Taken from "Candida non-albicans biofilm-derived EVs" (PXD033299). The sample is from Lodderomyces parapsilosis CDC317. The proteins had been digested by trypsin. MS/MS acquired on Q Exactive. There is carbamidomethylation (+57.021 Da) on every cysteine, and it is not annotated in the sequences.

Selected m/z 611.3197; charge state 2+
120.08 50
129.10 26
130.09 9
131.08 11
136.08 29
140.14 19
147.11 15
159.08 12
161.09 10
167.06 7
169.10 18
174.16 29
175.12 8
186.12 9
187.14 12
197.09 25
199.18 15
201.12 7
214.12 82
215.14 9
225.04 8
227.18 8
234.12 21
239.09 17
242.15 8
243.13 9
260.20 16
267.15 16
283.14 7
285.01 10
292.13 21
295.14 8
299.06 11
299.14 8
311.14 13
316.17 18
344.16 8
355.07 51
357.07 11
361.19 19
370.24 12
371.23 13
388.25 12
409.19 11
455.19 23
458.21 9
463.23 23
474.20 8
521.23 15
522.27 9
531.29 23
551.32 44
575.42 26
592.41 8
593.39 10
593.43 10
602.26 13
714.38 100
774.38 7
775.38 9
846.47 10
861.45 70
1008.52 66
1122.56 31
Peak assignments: 147.11 (y1) | 260.20 (y2) | 388.25 (y3) | 551.32 (y4) | 714.38 (y5) | 861.45 (y6) | 1008.52 (y7) | 1122.56 (y8) | 214.12 (b2) | 361.19 (b3) | 129.10 (y1-H2O) | 130.09 (y1-NH3) | 370.24 (y3-H2O) | 371.23 (y3-NH3) | 197.09 (b2-NH3) | 344.16 (b3-NH3) | 186.12 (a2) | 242.15 (internal QI) | 267.15 (internal FF-CO) | 283.14 (internal FY-CO) | 292.13 (internal YQ) | 295.14 (internal FF) | 311.14 (internal FY) | 409.19 (internal NFF) | 455.19 (internal YYQ) | 458.21 (internal FFY) | 474.20 (internal FYY) | 602.26 (internal FYYQ) | 120.08 (imm F) | 136.08 (imm Y)
Proposed peptide: VNFFYYQIK, secure, 99%
Modified residues: none
Chemical formula: C62H84N12O14
Calculated mass: 1220.6230 Da
Precursor mass error: +1.5 ppm
Intensity explained: 62%
Cleavages seen: 8 of 8
Protein's organism: Candida parapsilosis